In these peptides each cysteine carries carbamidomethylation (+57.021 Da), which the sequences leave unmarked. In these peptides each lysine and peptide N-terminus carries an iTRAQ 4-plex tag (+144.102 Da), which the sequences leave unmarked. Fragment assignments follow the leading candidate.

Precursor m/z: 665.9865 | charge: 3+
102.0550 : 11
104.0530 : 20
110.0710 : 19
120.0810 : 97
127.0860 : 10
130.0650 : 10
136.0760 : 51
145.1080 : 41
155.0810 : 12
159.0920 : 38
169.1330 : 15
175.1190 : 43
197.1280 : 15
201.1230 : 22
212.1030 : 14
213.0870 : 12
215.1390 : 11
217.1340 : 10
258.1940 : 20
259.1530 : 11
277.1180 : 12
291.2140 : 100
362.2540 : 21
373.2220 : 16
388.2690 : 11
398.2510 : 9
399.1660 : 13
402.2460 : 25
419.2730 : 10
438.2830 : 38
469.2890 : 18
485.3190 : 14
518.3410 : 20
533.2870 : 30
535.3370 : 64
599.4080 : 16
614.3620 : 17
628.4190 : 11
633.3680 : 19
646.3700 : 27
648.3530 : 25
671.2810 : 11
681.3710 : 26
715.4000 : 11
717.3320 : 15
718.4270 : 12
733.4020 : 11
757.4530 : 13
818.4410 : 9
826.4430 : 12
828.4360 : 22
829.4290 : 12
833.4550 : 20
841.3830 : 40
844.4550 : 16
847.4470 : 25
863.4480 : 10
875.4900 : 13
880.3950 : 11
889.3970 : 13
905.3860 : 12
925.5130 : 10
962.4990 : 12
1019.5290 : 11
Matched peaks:
| m/z | ion |
|---|---|
| 175.1190 | y1 +R |
| 671.2810 | y5 |
| 905.3860 | y7 +SF |
| 402.2460 | b3 +TVG |
| 533.2870 | b4 +M |
| 646.3700 | b5 +L |
| 733.4020 | b6 +S |
| 847.4470 | b7 +N |
| 841.3830 | y7-CH4SO |
| 829.4290 | b7-H2O |
| 104.0530 | immonium M |
| 120.0810 | immonium F |
| 136.0760 | immonium Y |
| 145.1080 | intact tag |
First choice: TVGMLSNMISFYDM(ox)AR
Confidence: fairly confident
Modifications: oxidation on M14
Chemical formula: C83[13C]3H138N21[15N]O26S3
Calculated mass: 1994.9386 Da
Precursor error: -0.5 ppm
Bond coverage: 8 of 15
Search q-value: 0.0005
Organism: Mus musculus

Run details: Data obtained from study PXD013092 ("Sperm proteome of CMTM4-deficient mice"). Species sampled: Mus musculus. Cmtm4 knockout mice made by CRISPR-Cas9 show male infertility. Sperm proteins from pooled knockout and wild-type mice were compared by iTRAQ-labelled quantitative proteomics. Recorded for this sample: material: sperm; itraq mix: Cmtm4 knockout and wild type. Proteolysis was carried out with trypsin. Instrument used: Q Exactive.